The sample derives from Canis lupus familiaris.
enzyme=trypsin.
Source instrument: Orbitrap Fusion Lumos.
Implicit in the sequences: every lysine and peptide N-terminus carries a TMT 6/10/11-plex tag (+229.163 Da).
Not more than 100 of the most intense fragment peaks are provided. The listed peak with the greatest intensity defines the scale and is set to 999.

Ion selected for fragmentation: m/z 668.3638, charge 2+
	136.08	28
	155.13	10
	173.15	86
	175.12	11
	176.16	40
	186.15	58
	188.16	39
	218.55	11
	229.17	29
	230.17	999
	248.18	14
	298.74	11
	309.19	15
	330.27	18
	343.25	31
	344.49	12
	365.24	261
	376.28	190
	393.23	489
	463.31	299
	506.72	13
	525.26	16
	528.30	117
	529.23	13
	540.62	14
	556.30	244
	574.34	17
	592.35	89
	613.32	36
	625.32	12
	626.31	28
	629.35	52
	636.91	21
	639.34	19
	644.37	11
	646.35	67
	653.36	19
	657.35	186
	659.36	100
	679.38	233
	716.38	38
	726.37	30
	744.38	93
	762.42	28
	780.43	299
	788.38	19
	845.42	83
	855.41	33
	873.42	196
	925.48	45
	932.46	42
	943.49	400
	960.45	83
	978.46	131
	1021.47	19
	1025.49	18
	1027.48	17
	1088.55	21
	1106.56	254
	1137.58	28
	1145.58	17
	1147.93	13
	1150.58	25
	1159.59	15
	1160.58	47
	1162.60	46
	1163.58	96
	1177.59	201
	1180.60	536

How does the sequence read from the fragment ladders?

The neutral mass of the precursor (m/z 668.3638, 2+) is 1334.713 Da.

Starting from water plus a proton (19.018), the y series reads from the C-terminus:
y1 376.28: +357.26 = K(+229.16)
y2 463.31: +87.03 = S
y3 592.35: +129.04 = E
y4 679.38: +87.03 = S
y5 780.43: +101.05 = T
y6 943.49: +163.06 = Y
Remaining mass between the last y ion and MH+: 392.23 = Y with the terminal +229.16

b series, read from the N-terminus, starting from a proton (1.007):
b1 393.23: +392.22 = Y with the terminal +229.16
b2 556.30: +163.07 = Y
b3 657.35: +101.05 = T
b4 744.38: +87.03 = S
b5 873.42: +129.04 = E
b6 960.45: +87.03 = S
Remaining mass between the last b ion and MH+ - H2O: 357.26 = K(+229.16)

The spectrum matches YYTSESK, whose calculated mass is 1334.712 Da.

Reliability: almost certain
Matched peaks: 376.28 y1 +K; 463.31 y2 +S; 592.35 y3 +E; 679.38 y4 +S; 780.43 y5 +T; 943.49 y6 +Y; 393.23 b1 +Y; 556.30 b2 +Y; 657.35 b3 +T; 744.38 b4 +S; 873.42 b5 +E; 960.45 b6 +S; 574.34 y3-H2O; 762.42 y5-H2O; 925.48 y6-H2O; 639.34 b3-H2O; 726.37 b4-H2O; 855.41 b5-H2O; 365.24 a1; 528.30 a2; 629.35 a3; 716.38 a4; 845.42 a5; 932.46 a6; 659.36 prec-H2O^2+; 136.08 immonium Y; 230.17 cleaved tag